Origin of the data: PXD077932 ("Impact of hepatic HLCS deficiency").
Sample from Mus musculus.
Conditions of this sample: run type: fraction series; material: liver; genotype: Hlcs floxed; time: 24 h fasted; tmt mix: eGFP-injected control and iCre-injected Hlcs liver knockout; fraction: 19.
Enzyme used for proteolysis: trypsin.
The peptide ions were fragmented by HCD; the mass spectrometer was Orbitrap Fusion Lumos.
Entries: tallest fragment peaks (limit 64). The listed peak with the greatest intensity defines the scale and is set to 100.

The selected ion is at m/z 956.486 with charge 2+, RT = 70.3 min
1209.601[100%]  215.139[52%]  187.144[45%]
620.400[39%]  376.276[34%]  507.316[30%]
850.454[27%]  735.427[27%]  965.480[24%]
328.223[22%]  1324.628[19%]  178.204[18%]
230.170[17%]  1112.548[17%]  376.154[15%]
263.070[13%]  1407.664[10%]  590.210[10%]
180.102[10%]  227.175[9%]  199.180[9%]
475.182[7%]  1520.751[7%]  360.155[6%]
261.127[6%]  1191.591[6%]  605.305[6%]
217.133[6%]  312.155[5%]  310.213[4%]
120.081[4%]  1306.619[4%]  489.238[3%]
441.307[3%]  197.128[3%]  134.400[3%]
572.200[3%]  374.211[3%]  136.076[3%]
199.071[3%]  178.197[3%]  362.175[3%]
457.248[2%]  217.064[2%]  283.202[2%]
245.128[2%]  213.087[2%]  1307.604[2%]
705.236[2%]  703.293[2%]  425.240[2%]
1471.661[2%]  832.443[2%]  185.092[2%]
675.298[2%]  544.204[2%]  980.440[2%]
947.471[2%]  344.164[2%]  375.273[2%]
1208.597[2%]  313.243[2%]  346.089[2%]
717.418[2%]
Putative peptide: TIILM(+15.99)DPFDDDLMK(+229.16), probability 99%
Modifications: oxidation on M5 and a TMT 6/10/11-plex tag on K14; Calculated monoisotopic mass: 1910.9572 Da; Share of listed intensity explained: 89%; Bonds covered: 12 of 13; Source protein: Long-chain-fatty-acid--CoA ligase 5 (Acsl5, Q8JZR0); Location: 208-221; Organism: Mus musculus; Order not shown by the fragments: T1-I2
Assignments: y8 at 1209.60 | b2 at 215.14 | a2 at 187.14 | y3 at 620.40 | y1 at 376.28 | y2 at 507.32 | y5 at 850.45 | y4 at 735.43 | y6 at 965.48 | b3 at 328.22 | y9 at 1324.63 | cleaved tag at 230.17 | y7 at 1112.55 | internal-LM(+15.99)D at 376.15 | internal-M(+15.99)D at 263.07 | y10-CH4SO at 1407.66 | internal-PFDDD at 590.21 | internal-II at 227.18 | internal-II-CO at 199.18 | internal-DPFD at 475.18 | y11-CH4SO at 1520.75 | internal-DPF at 360.16 | internal-LM(+15.99) at 261.13 | y8-H2O at 1191.59 | y8++ at 605.31 | internal-PF-CO at 217.13 | b3-H2O at 310.21 | F immonium at 120.08 | y9-H2O at 1306.62 | internal-ILM(+15.99)D at 489.24 | b4 at 441.31 | b2-H2O at 197.13 | internal-ILM(+15.99) at 374.21 | internal-PF at 245.13 | internal-DP at 213.09 | y9-NH3 at 1307.60 | internal-PFDDDL at 703.29 | y10 at 1471.66 | y5-H2O at 832.44 | internal-DP-CO at 185.09 | internal-DDD at 346.09 | y4-H2O at 717.42